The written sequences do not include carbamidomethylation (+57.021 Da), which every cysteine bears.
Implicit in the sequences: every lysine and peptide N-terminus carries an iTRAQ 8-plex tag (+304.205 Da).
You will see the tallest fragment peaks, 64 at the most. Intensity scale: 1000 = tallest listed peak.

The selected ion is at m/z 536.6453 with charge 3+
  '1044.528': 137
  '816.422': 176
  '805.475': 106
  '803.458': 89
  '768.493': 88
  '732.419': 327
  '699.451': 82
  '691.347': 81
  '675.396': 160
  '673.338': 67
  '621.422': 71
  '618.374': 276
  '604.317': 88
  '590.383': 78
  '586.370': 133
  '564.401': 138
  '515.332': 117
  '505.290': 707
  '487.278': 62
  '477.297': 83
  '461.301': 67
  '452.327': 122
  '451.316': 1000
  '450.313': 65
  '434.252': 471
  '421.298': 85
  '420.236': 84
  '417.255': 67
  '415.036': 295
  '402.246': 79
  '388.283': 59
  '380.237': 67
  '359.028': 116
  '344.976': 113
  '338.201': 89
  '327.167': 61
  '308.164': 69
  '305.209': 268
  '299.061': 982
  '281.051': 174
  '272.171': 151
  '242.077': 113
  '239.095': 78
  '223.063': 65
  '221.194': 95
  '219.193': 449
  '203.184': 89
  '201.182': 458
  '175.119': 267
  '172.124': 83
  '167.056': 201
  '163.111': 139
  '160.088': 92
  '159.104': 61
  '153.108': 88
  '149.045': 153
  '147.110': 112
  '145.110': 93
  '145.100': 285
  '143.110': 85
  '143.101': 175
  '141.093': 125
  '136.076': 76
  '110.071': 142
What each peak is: 451.316 is y1 +K | 564.401 is y2 +L | 621.422 is y3 +G | 805.475 is y5 +DS(-18.01) | 434.252 is b1 +E | 505.290 is b2 +A | 618.374 is b3 +L | 675.396 is b4 +G | 732.419 is b5 +G | 803.458 is b6 +A | 1044.528 is b9 +DS(-18.01)G | 487.278 is b2-H2O | 477.297 is a2 | 590.383 is a3 | 242.077 is DS(-18.01)G internal | 305.209 is cleaved tag
Call: EALGGADS(-18.01)GLK
Match confidence: tentative, 55%
Other candidates: EALGGAD(-18.01)SGLK (doubtful, 30%)
The fragments leave the site open.
Measured neutral mass: 1606.914 Da

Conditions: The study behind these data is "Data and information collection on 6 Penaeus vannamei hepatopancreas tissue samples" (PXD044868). The analysed material came from Penaeus vannamei. Recorded for this sample: material: hepatopancreas; treatment: white spot syndrome virus infection; time: 12 h post infection. The peptides result from digestion with trypsin. Which instrument? Q Exactive HF.